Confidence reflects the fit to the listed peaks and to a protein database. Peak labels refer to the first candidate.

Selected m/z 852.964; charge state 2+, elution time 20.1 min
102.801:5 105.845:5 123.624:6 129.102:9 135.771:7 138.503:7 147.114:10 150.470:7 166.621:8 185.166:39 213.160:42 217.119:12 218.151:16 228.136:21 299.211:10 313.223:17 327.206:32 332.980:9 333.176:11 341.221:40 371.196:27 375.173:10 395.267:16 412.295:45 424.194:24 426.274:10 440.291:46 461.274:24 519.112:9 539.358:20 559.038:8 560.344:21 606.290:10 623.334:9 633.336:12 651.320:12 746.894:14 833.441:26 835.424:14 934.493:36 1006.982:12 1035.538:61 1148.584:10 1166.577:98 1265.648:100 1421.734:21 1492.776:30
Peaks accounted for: y_1 +K (147.114) | y_2 +A (218.151) | y_3 +D (333.176) | y_4 +K (461.274) | y_5 +V (560.344) | y_8 +GTD (833.441) | y_9 +T (934.493) | y_10 +T (1035.538) | y_11 +M (1166.577) | y_12 +V (1265.648) | y_14 +GV (1421.734) | y_15 +A (1492.776) | y_15++ (746.894) | b_2 +VL (213.160) | b_4 +AG (341.221) | b_5 +V (440.291) | b_6 +V (539.358) | y_1-H2O (129.102) | a_2 (185.166) | a_4 (313.223) | a_5 (412.295) | int AGV (228.136) | int AGVV (327.206)
Peptide: VLAGVVMTTGTDVKDAK (confidence 0.99)
Modified residues: none; Explained intensity: 75%; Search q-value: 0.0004; Measured neutral mass: 1703.913 Da; Residues the ladder does not order: V1-L2, G10-D12

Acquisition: The sample under study is from Homo sapiens. Digestion was done with trypsin. Instrument | Orbitrap Fusion Lumos.